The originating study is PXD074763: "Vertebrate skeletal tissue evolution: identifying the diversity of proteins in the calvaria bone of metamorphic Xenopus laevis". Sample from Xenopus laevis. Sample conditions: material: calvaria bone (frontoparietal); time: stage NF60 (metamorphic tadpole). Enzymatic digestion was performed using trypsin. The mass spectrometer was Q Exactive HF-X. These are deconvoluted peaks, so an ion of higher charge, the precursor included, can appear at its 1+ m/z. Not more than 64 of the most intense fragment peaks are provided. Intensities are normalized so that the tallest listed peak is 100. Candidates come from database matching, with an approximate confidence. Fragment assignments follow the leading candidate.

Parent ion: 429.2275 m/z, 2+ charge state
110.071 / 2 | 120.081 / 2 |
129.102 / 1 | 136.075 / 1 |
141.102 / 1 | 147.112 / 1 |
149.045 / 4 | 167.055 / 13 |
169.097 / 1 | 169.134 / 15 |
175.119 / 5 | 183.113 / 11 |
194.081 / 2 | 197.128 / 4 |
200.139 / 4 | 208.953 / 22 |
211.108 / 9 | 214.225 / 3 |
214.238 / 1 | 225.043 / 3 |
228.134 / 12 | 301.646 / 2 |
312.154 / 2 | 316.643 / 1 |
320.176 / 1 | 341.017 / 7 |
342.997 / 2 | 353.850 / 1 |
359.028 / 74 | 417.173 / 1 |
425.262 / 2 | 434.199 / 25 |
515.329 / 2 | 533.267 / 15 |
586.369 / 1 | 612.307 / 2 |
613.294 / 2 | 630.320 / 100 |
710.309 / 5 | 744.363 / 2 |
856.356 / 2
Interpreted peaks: 175.119 is y1 +R; 434.199 is y4 +DGS; 533.267 is y5 +V; 630.320 is y6 +P; 744.363 is y7 +N; 228.134 is b2 +LN; 417.173 is y4-NH3; 612.307 is y6-H2O; 613.294 is y6-NH3; 211.108 is b2-NH3; 200.139 is a2; 169.134 is int. PV-CO; 197.128 is int. PV; 312.154 is int. PVD
Interpretation: LNPVDGSR, near certain, 99%
Modifications: none; Molecular formula: C35H60N12O13; Calculated mass: 856.4403 Da; Precursor mass error: +0.2 ppm; Share of listed intensity explained: 54%; Observed mass: 856.440 Da; Residues whose order the peaks leave open: D5-S7